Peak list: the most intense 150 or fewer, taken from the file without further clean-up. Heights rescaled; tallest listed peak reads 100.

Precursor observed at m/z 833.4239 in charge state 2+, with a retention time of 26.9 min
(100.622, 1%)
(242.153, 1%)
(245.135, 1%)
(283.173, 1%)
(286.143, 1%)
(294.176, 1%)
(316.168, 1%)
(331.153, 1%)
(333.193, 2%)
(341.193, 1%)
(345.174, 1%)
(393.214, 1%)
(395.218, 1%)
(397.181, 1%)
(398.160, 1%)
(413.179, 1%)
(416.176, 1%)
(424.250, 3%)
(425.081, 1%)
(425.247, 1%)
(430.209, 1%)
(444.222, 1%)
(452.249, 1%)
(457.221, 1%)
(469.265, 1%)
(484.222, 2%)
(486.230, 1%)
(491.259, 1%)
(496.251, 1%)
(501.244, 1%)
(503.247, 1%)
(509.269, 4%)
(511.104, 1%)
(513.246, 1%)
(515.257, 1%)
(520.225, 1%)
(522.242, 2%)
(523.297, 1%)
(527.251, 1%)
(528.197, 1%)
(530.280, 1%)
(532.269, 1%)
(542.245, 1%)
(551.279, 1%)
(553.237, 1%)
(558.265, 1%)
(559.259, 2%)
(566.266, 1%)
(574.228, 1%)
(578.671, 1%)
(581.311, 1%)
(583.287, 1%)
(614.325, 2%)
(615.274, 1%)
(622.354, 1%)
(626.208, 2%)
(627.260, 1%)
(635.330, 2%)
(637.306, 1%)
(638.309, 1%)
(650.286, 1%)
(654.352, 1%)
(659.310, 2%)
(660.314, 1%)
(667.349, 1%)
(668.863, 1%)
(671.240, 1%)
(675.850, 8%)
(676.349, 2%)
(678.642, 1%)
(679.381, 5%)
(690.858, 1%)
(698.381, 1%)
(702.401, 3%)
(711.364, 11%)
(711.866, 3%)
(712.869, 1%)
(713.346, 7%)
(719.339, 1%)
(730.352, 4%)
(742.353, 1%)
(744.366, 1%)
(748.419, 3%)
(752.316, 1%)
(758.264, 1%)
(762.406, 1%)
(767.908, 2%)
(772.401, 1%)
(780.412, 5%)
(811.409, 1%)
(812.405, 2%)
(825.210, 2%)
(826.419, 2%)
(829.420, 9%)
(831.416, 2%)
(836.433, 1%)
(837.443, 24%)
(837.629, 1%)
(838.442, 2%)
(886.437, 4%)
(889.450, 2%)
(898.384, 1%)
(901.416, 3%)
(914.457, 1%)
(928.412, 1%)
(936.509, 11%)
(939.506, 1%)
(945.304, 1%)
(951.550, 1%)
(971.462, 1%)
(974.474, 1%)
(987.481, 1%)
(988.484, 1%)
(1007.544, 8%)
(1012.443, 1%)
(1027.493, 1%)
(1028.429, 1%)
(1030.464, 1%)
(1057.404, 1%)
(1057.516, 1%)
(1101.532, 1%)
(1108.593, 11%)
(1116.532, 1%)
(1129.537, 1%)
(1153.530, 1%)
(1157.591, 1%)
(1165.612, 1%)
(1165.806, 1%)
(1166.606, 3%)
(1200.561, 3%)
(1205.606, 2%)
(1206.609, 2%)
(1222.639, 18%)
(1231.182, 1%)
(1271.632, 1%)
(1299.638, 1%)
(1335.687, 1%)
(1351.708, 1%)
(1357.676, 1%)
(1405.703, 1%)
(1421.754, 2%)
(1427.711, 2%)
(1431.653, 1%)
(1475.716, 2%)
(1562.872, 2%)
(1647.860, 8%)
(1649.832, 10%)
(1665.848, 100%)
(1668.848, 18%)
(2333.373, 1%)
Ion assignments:
- 294.176: y2
- 509.269: y4
- 622.354: y5
- 679.381: y6
- 780.412: y7
- 837.443: y8
- 936.509: y9
- 1007.544: y10
- 1108.593: y11
- 1165.612: y12
- 1222.639: y13
- 675.850: y14(2+)
- 711.364: y15(2+)
- 767.908: y16(2+)
- 245.135: b2
- 316.168: b3
- 444.222: b4
- 501.244: b5
- 558.265: b6
- 659.310: b7
- 730.352: b8
- 829.420: b9
- 886.437: b10
- 987.481: b11
- 1157.591: b13
- 1271.632: b14
- 491.259: y4-H2O
- 762.406: y7-H2O
- 1205.606: y13-NH3
- 484.222: b5-NH3
- 811.409: b9-H2O
- 812.405: b9-NH3
- 1027.493: b12-NH3
- 1665.848: precursor
- 660.314: b7 iso1
- 676.349: y14(2+) iso1
- 711.866: y15(2+) iso1
- 838.442: y8 iso1
- 988.484: b11 iso1
- 1206.609: y13-NH3 iso1
Plausible peptides:
- MLAQGGTAVGTGINTFK - 99%
PTMs: none | Chemical formula: C72H120N20O23S | Calculated mass: 1664.8556 Da | Precursor mass error: -13.4 ppm | Matched intensity: 62% | Bonds covered: 15 of 16 | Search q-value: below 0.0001 | From protein: fumarate hydratase (PDIGIT_LOCUS1546, A0A9W4U513) | Protein's organism: Periconia digitata | Order not shown by the fragments: F16-K17

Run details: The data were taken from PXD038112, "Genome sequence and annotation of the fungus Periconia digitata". Biological source: Periconia digitata. Proteins were cut into peptides with trypsin. The measurements were made on timsTOF Pro.